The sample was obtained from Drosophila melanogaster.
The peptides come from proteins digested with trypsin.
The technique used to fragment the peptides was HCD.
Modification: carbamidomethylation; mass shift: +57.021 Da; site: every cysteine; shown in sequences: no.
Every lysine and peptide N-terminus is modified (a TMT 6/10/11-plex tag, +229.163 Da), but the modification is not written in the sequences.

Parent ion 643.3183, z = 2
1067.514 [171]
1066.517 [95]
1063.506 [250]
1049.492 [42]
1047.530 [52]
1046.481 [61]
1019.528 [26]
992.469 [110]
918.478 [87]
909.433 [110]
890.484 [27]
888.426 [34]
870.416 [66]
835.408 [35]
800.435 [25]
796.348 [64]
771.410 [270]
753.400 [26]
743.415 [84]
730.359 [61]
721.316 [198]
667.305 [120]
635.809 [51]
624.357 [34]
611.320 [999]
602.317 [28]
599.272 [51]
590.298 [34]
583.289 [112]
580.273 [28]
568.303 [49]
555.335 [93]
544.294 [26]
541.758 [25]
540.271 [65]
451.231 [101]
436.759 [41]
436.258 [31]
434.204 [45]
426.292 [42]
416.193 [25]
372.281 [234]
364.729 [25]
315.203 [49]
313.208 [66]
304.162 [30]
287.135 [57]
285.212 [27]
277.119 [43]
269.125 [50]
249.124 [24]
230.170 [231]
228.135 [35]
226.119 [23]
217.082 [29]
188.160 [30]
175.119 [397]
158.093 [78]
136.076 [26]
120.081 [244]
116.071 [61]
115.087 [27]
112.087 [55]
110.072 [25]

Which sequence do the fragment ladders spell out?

In neutral form, the 2+ precursor at m/z 643.3183 has a mass of 1284.622 Da.

y ladder as read from the C-terminus, with water plus a proton (19.018) as the base:
y1 175.119: +156.101 = R
y2 304.162: +129.043 = E
y3 451.231: +147.069 = F
y4 580.273: +129.042 = E
y5 667.305: +87.032 = S
y6 796.348: +129.043 = E
y7 909.433: +113.085 = L/I
MH+ minus the last y ion: 376.20 = M(+15.99) with the terminal +229.16

Peptide: M[Oxidation]IESEFER | calculated mass: 1284.622 Da. These steps cannot tell L from I.

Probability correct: 99%
Fragment ions: 611.32 p-CH4SO++, 175.12 y1, 771.41 b5-CH4SO, 120.08 imm. F, 230.17 tag ion, 667.31 y5, 909.43 y7, 451.23 y3, 555.34 b3-CH4SO, 918.48 b6-CH4SO, 158.09 y1-NH3, 796.35 y6, 287.14 y2-NH3, 112.09 imm. R-NH3, 434.20 y3-NH3, 426.29 b2-CH4SO, 835.41 b5, 304.16 y2, 580.27 y4